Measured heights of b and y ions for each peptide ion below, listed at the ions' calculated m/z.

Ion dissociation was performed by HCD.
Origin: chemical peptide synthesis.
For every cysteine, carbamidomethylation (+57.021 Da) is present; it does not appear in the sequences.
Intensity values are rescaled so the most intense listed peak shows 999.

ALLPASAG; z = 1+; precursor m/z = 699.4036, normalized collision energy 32
    (147.076 20) <y2>
    (185.128 150) <b2>
    (234.108 130) <y3>
    (298.213 60) <b3>
    (305.146 50) <y4>
    (395.265 30) <b4>
    (402.198 999) <y5>
    (466.302 20) <b5>
    (515.282 100) <y6>
    (553.334 20) <b6>
    (624.372 10) <b7>

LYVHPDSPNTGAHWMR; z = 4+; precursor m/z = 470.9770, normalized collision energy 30
    (175.119 180) <y1>
    (277.155 50) <b2>
    (306.159 100) <y2>
    (315.152 150) <y4(2+)>
    (350.671 20) <y5(2+)>
    (357.171 20) <y9(3+)>
    (379.182 20) <y6(2+)>
    (429.706 110) <y7(2+)>
    (456.875 170) <y12(3+)>
    (486.727 60) <y8(2+)>
    (492.239 230) <y3>
    (502.562 490) <y13(3+)>
    (513.282 20) <b4>
    (535.253 310) <y9(2+)>
    (535.584 20) <y14(3+)>
    (578.769 320) <y10(2+)>
    (589.939 270) <y15(3+)>
    (629.298 220) <y4>
    (636.283 90) <y11(2+)>
    (684.809 999) <y12(2+)>
    (700.335 120) <y5>
    (753.339 50) <y13(2+)>
    (757.356 220) <y6>
    (812.394 20) <b7>
    (858.404 110) <y7>
    (972.447 60) <y8>
    (1069.500 160) <y9>
    (1156.532 40) <y10>
    (1271.559 20) <y11>

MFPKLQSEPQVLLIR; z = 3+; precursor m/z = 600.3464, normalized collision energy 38
    (175.119 320) <y1>
    (257.689 10) <y4(2+)>
    (279.116 180) <b2>
    (288.203 140) <y2>
    (401.287 270) <y3>
    (419.779 170) <y7(2+)>
    (514.371 619) <y4>
    (613.440 729) <y5>
    (617.348 40) <b5>
    (712.435 70) <y12(2+)>
    (741.498 330) <y6>
    (745.407 20) <b6>
    (760.962 80) <y13(2+)>
    (832.439 10) <b7>
    (838.551 999) <y7>
    (961.481 50) <b8>
    (967.594 70) <y8>
    (1054.625 230) <y9>
    (1182.684 180) <y10>
    (1295.768 190) <y11>
    (1423.863 10) <y12>

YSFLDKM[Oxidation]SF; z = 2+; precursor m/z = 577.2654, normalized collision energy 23
    (166.086 280) <y1>
    (251.103 769) <b2>
    (253.118 320) <y2>
    (378.683 10) <y6(2+)>
    (398.171 250) <b3>
    (400.154 60) <y3>
    (451.210 40) <b7(2+)>
    (452.218 460) <y7(2+)>
    (494.726 250) <b8(2+)>
    (495.734 60) <y8(2+)>
    (511.255 130) <b4>
    (528.249 160) <y4>
    (626.282 100) <b5>
    (643.276 769) <y5>
    (754.377 80) <b6>
    (756.360 679) <y6>
    (901.412 230) <b7>
    (903.428 999) <y7>
    (988.444 250) <b8>
    (990.460 420) <y8>

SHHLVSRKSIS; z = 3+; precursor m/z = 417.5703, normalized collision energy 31
    (106.050 300) <y1>
    (110.071 669) <imm. H>
    (225.098 999) <b2>
    (238.124 40) <b4(2+)>
    (362.157 250) <b3>
    (445.277 100) <y8(2+)>
    (473.272 70) <b8(2+)>
    (475.241 110) <b4>
    (513.806 779) <y9(2+)>
    (516.789 200) <b9(2+)>
    (573.331 70) <b10(2+)>
    (677.394 170) <y6>
    (776.462 330) <y7>
    (889.547 140) <y8>

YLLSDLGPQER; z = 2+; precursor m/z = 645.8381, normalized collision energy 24
    (175.119 40) <y1>
    (277.155 999) <b2>
    (304.162 20) <y2>
    (390.239 190) <b3>
    (477.271 50) <b4>
    (507.764 230) <y9(2+)>
    (529.273 240) <y4>
    (564.306 70) <y10(2+)>
    (586.294 719) <y5>
    (592.298 150) <b5>
    (699.378 280) <y6>
    (705.382 90) <b6>
    (762.403 40) <b7>
    (814.405 270) <y7>
    (901.437 769) <y8>
    (1014.521 819) <y9>
    (1127.605 40) <y10>

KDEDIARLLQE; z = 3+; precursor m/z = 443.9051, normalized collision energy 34
    (148.060 999) <y1>
    (244.129 130) <b2>
    (276.119 50) <y2>
    (373.172 90) <b3>
    (414.714 759) <b7(2+)>
    (471.256 739) <b8(2+)>
    (488.199 599) <b4>
    (527.798 549) <b9(2+)>
    (591.828 110) <b10(2+)>
    (601.283 120) <b5>
    (658.388 30) <y5>
    (672.320 20) <b6>
    (729.425 40) <y6>
    (828.421 50) <b7>
    (941.505 90) <b8>
    (1054.589 80) <b9>

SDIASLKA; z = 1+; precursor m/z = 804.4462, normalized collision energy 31
    (203.066 130) <b2>
    (218.150 979) <y2>
    (316.150 999) <b3>
    (331.234 350) <y3>
    (387.187 719) <b4>
    (418.266 549) <y4>
    (474.219 929) <b5>
    (489.303 150) <y5>
    (587.304 130) <b6>
    (602.387 320) <y6>

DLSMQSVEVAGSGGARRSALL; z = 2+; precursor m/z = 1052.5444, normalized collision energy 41
    (132.102 20) <y1>
    (229.118 679) <b2>
    (316.150 999) <b3>
    (447.191 70) <b4>
    (558.318 80) <y12(2+)>
    (559.356 140) <y5>
    (575.249 70) <b5>
    (607.852 260) <y13(2+)>
    (662.281 60) <b6>
    (721.907 50) <y15(2+)>
    (765.423 60) <y16(2+)>
    (894.973 100) <y18(2+)>
    (900.537 50) <y9>
    (938.489 290) <y19(2+)>
    (986.997 130) <b20(2+)>
    (995.031 360) <y20(2+)>
    (1115.628 130) <y12>
    (1214.696 100) <y13>
    (1343.739 50) <y14>

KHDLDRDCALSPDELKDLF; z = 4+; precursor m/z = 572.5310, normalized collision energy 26
    (166.086 559) <y1>
    (266.161 20) <b2>
    (279.170 20) <y2>
    (318.192 20) <y5(2+)>
    (371.170 30) <b9(3+)>
    (381.188 20) <b3>
    (408.865 20) <b10(3+)>
    (437.875 110) <b11(3+)>
    (488.753 589) <y8(2+)>
    (520.733 20) <b8(2+)>
    (522.292 180) <y4>
    (532.269 50) <y9(2+)>
    (556.251 290) <b9(2+)>
    (612.793 460) <b10(2+)>
    (635.376 170) <y5>
    (656.309 999) <b11(2+)>
    (670.318 200) <b17(3+)>
    (708.013 310) <b18(3+)>
    (762.349 270) <b13(2+)>
    (764.419 120) <y6>
    (765.400 50) <b6>
    (826.870 130) <b14(2+)>
    (879.446 90) <y7>
    (883.412 120) <b15(2+)>
    (976.499 100) <y8>